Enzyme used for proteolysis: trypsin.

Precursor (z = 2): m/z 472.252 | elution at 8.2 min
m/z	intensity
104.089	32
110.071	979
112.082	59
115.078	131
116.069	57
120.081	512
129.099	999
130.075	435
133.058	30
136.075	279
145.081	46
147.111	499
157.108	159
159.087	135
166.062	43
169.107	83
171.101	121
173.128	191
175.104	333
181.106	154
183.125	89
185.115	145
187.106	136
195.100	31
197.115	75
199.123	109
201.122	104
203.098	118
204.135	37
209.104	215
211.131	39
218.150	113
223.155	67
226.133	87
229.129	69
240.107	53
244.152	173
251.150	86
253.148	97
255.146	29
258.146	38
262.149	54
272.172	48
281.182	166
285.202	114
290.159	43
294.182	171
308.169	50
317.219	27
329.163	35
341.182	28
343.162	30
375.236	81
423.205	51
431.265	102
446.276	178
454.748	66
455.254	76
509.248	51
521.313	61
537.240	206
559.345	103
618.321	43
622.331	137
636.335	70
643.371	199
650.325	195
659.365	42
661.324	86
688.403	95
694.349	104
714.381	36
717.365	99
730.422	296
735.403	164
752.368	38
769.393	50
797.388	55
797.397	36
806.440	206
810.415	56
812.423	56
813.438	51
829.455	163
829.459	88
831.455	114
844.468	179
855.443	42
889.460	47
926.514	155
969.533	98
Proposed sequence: HAVDGGIFK
Reliability: firm, 99%
Mods: none; Cleavages seen: 7 of 8; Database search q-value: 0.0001; Order not fixed by the main ion series: none
Peak annotations: 147.11 -> y1, 294.18 -> y2, 521.31 -> y5, 636.34 -> y6, 735.40 -> y7, 806.44 -> y8, 209.10 -> b2, 308.17 -> b3, 423.21 -> b4, 537.24 -> b6, 650.33 -> b7, 797.40 -> b8, 446.28 -> y4-H2O, 618.32 -> y6-H2O, 290.16 -> b3-H2O, 203.10 -> b4-H2O^2, 181.11 -> a2, 509.25 -> a6, 622.33 -> a7, 769.39 -> a8, 343.16 -> int AVDG, 110.07 -> imm H, 120.08 -> imm F